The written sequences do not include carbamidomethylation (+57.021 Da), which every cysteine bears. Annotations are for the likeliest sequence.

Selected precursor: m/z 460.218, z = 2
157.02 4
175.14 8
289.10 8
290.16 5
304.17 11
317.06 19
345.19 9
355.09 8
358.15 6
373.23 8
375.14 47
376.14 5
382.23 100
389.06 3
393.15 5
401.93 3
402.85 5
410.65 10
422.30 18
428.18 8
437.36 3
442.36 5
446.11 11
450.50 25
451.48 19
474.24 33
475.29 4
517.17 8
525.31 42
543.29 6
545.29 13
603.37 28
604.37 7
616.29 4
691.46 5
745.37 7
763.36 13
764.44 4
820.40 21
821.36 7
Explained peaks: 382.23 is y6++, 375.14 is y3, 474.24 is y4, 603.37 is y5, 820.40 is y7, 317.06 is b3, 545.29 is b5, 763.36 is y6, 446.11 is b4, 304.17 is y2, 410.65 is y7++, 175.14 is y1, 373.23 is y6-H2O++, 428.18 is b4-H2O, 289.10 is a3, 821.36 is y7 isotope, 604.37 is y5 isotope, 358.15 is y3-NH3, 376.14 is y3 isotope, 157.02 is b2, 616.29 is b6, 475.29 is y4 isotope, 764.44 is y6 isotope
Peptide: VGCEVAER
Confidence: 0.99
Mods: only the fixed ones; Chemical formula: C36H62N12O14S; Monoisotopic mass: 918.4229 Da; Explained intensity: 68%; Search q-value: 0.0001; From protein: Kinteoplast poly(A) polymerase complex 1 subunit (Tb11.01.7510, Q381K1); Organism: Trypanosoma brucei; Stretches of unproven order: none

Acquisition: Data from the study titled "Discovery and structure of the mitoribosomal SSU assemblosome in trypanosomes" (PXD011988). Sample from Trypanosoma brucei brucei TREU927. The sample: strain: TREU927; material: affinity-purified mitoribosomal small subunit assembly intermediate. The peptides result from digestion with trypsin. Run on LTQ Orbitrap Elite. Fragment masses are of low resolution, good to about 0.5 m/z.